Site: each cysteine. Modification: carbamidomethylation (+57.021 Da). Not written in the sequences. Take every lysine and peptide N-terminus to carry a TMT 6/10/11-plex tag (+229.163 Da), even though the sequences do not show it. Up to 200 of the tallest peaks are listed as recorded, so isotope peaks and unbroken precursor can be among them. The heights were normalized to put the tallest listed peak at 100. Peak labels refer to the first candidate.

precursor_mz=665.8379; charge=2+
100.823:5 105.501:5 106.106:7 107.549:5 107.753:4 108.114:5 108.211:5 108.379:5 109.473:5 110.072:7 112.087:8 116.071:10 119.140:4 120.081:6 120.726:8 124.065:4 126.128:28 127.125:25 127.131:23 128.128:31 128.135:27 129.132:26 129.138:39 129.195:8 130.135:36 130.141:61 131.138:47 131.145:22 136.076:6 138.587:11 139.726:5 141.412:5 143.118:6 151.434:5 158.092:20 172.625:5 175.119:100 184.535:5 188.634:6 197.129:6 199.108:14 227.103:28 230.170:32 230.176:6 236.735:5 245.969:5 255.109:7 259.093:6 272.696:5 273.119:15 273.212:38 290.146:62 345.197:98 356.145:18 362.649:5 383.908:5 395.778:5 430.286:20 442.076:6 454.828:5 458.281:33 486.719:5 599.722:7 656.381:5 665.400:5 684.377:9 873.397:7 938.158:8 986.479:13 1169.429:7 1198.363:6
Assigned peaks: 175.119 = y1, 290.146 = y2, 873.397 = y7, 986.479 = y8, 345.197 = b1, 458.281 = b2, 684.377 = b4, 158.092 = y1-NH3, 273.119 = y2-NH3, 430.286 = a2, 656.381 = a4, 199.108 = int(PE-CO), 227.103 = int(PE), 259.093 = int(EE), 356.145 = int(PEE), 112.087 = immonium R-NH3, 230.170 = intact tag, 126.128 = reporter, 127.125 = reporter, 127.131 = reporter, 128.128 = reporter, 128.135 = reporter, 129.132 = reporter, 129.138 = reporter, 130.135 = reporter, 130.141 = reporter, 131.138 = reporter, 131.145 = reporter
Sequences that fit:
1. DIPEELDDR (0.98)
Theoretical neutral mass: 1329.6615 Da; Precursor error: -0.2 ppm; Bond coverage: 5 of 8; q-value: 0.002; Protein match: Pre-mRNA-splicing factor Slu7 (Slu7, Q9VAQ7); Organism: Drosophila melanogaster; Measured neutral mass: 1329.661 Da; Order not fixed by the main ion series: P3-E4, E5-D7

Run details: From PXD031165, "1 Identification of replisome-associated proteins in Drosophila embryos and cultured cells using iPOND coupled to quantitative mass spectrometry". The sample material stems from Drosophila melanogaster. Conditions of this sample: material: whole embryos; time: 3-5 h after egg laying (post-MZT); extract: iPOND streptavidin pull-down of EdU-labelled nascent chromatin; multiplexed conditions: EdU pulse and thymidine chase replicates. Enzyme used for proteolysis: trypsin. Dissociation method: HCD.